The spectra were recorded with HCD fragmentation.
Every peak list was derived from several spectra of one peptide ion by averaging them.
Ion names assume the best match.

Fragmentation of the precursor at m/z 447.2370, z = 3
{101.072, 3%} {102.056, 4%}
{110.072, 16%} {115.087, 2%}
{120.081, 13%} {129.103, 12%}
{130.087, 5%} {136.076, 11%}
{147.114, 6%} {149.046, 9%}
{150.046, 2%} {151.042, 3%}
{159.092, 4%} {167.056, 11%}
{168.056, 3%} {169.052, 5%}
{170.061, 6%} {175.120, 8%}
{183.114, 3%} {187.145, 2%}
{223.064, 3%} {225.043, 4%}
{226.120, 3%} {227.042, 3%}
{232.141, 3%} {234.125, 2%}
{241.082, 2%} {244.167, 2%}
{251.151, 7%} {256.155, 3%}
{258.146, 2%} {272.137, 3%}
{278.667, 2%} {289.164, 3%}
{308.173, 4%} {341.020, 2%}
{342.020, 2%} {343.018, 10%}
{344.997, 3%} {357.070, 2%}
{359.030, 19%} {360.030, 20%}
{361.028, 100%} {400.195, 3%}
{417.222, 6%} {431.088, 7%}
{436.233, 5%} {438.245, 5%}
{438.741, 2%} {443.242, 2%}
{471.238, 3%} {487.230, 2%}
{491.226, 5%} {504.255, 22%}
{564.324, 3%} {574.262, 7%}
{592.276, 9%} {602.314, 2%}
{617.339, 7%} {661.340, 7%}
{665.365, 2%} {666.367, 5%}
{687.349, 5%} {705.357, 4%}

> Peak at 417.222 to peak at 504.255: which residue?
A residue mass of 87.032, that of serine (S), matches the observed gap of 87.033.

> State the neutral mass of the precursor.
The value is 1338.689 Da, the product of (m/z − 1.00728) and 3.

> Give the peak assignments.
[(504.255, "y4+"), (110.072, "Imm-H"), (592.276, "b5-H2O+"), (175.120, "y1+"), (617.339, "y5+"), (417.222, "y3+"), (491.226, "b4-H2O+"), (705.357, "b6-H2O+"), (102.056, "a1+"), (289.164, "y2+"), (101.072, "Imm-Q"), (272.137, "y2-NH3+"), (400.195, "y3-NH3+"), (487.230, "y4-NH3+"), (241.082, "b2-H2O+")]

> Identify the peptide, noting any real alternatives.
  EEIHTLLSQNR (confidence 99%)

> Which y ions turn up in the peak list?
y1, y2, y3, y4 and y5.

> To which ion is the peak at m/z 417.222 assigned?
The peak at m/z 417.222 belongs to y3+, i.e. the last 3 residues (QNR), charge 1+.